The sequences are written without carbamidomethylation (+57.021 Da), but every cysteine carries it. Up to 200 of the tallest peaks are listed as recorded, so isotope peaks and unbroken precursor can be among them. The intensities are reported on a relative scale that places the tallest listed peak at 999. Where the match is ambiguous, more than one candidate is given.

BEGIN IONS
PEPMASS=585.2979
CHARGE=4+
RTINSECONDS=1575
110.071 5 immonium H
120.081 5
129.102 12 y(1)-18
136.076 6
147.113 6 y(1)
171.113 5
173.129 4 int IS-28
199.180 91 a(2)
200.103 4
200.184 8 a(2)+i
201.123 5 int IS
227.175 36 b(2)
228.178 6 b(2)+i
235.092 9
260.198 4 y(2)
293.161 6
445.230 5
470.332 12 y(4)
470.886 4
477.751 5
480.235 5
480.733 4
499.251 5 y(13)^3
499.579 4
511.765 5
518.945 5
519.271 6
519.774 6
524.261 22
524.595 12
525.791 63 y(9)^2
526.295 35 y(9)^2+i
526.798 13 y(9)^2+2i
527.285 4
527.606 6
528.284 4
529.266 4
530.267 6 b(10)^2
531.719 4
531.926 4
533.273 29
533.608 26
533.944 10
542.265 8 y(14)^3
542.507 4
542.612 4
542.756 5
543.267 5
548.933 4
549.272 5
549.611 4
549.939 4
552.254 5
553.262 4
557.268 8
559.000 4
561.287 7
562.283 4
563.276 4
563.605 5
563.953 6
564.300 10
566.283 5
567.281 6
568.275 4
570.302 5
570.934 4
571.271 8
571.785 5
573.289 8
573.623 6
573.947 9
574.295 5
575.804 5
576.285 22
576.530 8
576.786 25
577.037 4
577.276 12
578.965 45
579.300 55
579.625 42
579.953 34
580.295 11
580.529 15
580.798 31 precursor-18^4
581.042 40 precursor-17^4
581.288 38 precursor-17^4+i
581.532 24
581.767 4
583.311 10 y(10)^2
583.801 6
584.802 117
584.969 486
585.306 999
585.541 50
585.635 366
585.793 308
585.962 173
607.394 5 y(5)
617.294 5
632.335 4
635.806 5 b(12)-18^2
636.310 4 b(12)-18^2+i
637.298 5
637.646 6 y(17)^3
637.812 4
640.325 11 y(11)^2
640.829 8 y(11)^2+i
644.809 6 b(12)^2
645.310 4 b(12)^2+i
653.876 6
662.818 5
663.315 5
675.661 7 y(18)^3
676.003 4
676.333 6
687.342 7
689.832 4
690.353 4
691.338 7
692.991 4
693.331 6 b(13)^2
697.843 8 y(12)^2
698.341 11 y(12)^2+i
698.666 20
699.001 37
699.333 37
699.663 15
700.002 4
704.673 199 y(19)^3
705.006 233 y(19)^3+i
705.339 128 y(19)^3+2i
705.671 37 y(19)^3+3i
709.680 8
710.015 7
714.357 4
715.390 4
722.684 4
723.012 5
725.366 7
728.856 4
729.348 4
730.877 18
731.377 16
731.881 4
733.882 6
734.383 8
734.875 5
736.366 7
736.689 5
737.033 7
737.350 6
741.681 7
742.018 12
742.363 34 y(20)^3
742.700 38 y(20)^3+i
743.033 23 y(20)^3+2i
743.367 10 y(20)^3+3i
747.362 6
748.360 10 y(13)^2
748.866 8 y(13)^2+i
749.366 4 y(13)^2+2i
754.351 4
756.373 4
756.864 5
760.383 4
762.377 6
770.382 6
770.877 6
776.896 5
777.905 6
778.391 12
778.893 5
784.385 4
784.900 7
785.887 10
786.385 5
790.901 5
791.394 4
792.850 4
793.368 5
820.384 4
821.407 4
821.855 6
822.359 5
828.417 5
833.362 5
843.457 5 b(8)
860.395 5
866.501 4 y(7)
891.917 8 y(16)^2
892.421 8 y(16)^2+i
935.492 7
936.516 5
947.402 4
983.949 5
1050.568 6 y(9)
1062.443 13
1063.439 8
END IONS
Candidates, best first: {"LISNKGTETDNDPSCVHPIIK": "99%"}
Calculated mass: 2337.1635 Da; Precursor mass error: -0.4 ppm; Cleavages seen: 17 of 20; Order not fixed by the main ion series: G6-T7, C15-V16, P18-I19

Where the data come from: Conditions of this sample: run type: standard. How were the ions fragmented? By HCD. No biological sample was used; the peptides were synthesised.